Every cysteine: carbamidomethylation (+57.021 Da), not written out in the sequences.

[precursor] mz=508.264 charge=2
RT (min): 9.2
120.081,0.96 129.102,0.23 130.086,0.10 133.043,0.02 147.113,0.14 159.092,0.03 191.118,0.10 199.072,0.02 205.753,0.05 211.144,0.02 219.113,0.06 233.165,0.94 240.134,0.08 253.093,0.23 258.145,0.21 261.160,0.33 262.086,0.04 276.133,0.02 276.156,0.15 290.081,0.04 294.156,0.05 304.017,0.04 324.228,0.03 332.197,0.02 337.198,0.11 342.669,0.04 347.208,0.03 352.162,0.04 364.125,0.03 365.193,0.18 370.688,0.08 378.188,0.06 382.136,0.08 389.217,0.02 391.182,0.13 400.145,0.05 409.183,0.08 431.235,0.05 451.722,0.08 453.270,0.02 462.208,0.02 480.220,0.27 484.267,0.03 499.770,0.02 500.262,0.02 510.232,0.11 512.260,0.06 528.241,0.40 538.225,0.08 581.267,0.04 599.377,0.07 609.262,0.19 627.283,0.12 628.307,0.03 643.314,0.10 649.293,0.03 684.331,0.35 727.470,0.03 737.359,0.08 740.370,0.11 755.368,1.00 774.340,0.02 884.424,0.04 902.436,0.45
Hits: {"IFAGVHDEK": 0.99}
Mods: none
Molecular formula: C46H70N12O14
Explained intensity: 80%
Bonds covered: 8 of 8
From protein: Transducin-like enhancer protein 6 (TLE6, Q9H808)
Residues: 166-174
Precursor neutral mass: 1014.513 Da
Order not fixed by the main ion series: none
Peak annotations:
120.081,0.96[imm. F] 129.102,0.23[y(1)-18] 130.086,0.10[y(1)-17] 133.043,0.02[unknown] 147.113,0.14[y(1)] 159.092,0.03[unknown] 191.118,0.10[FA-28 internal] 199.072,0.02[unknown] 205.753,0.05[unknown] 211.144,0.02[unknown] 219.113,0.06[FA internal] 233.165,0.94[a(2)] 240.134,0.08[unknown] 253.093,0.23[HD internal] 258.145,0.21[y(2)-18] 261.160,0.33[b(2)] 262.086,0.04[unknown] 276.133,0.02[FAG internal] 276.156,0.15[y(2)] 290.081,0.04[unknown] 294.156,0.05[GVH internal] 304.017,0.04[unknown] 324.228,0.03[unknown] 332.197,0.02[b(3)] 337.198,0.11[unknown] 342.669,0.04[y(6)^2+] 347.208,0.03[unknown] 352.162,0.04[VHD internal] 364.125,0.03[HDE-18 internal] 365.193,0.18[AGVH internal] 370.688,0.08[b(7)^2+] 378.188,0.06[y(7)^2+] 382.136,0.08[HDE internal] 389.217,0.02[b(4)] 391.182,0.13[y(3)] 400.145,0.05[unknown] 409.183,0.08[GVHD internal] 431.235,0.05[unknown] 451.722,0.08[y(8)^2+] 453.270,0.02[unknown] 462.208,0.02[unknown] 480.220,0.27[unknown] 484.267,0.03[unknown] 499.770,0.02[unknown] 500.262,0.02[unknown] 510.232,0.11[y(4)-18] 512.260,0.06[unknown] 528.241,0.40[y(4)] 538.225,0.08[unknown] 581.267,0.04[unknown] 599.377,0.07[unknown] 609.262,0.19[unknown] 627.283,0.12[unknown] 628.307,0.03[unknown] 643.314,0.10[unknown] 649.293,0.03[unknown] 684.331,0.35[y(6)] 727.470,0.03[unknown] 737.359,0.08[y(7)-18] 740.370,0.11[b(7)] 755.368,1.00[y(7)] 774.340,0.02[unknown] 884.424,0.04[y(8)-18] 902.436,0.45[y(8)]

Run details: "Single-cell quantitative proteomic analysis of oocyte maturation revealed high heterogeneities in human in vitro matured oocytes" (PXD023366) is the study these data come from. The specimen is from Homo sapiens. Single oocytes lysed in RapiGest, reduced with DTT, alkylated with iodoacetamide, digested with trypsin, desalted on StageTips; label-free LC-MS/MS on a Q Exactive HF. Conditions of this sample: material: oocyte (single cell); time: germinal vesicle stage; treatment: none (immature). Digest: trypsin. Acquisition details: instrument Q Exactive HF, fragmentation HCD.